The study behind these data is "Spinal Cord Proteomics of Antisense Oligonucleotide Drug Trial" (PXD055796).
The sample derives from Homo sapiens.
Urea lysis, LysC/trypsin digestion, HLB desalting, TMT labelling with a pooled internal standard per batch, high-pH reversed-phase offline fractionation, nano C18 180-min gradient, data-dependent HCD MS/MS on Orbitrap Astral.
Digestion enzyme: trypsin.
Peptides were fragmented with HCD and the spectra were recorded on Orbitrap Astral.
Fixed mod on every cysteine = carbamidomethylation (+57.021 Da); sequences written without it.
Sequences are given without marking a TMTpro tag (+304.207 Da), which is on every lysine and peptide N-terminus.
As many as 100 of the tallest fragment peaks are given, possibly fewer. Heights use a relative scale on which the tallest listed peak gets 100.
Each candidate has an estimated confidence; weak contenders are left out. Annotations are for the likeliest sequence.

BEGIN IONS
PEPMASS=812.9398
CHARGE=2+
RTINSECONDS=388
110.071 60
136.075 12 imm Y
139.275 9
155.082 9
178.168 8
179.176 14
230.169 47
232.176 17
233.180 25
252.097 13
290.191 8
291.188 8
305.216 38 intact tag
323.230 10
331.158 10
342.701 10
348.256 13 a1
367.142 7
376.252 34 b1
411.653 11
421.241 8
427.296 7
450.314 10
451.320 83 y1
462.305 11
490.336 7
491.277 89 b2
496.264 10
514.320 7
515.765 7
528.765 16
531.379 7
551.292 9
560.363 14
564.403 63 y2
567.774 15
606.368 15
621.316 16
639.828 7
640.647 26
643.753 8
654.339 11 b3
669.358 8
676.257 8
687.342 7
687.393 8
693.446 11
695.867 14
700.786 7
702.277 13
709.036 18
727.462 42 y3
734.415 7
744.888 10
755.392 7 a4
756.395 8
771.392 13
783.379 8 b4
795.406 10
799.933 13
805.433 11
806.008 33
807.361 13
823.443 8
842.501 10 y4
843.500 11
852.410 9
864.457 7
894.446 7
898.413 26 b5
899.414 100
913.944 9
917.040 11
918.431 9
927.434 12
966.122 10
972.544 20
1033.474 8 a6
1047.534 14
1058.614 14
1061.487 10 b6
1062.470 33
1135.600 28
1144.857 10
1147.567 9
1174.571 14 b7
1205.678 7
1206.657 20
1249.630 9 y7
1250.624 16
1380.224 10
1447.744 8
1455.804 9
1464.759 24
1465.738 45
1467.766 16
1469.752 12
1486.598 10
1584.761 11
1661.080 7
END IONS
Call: ADYEDYIK (99%)
Modifications: only the fixed ones; Molecular formula: C62[13C]14H115N11[15N]4O23; Theoretical neutral mass: 1623.8641 Da; Precursor error: +0.6 ppm; Matched intensity: 29%; Bonds covered: 7 of 7; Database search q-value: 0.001; Protein match: Glycogen phosphorylase, muscle form (PYGM, P11217); Protein's organism: Homo sapiens; Observed mass: 1623.865 Da; Specificity: one end was not made by the enzyme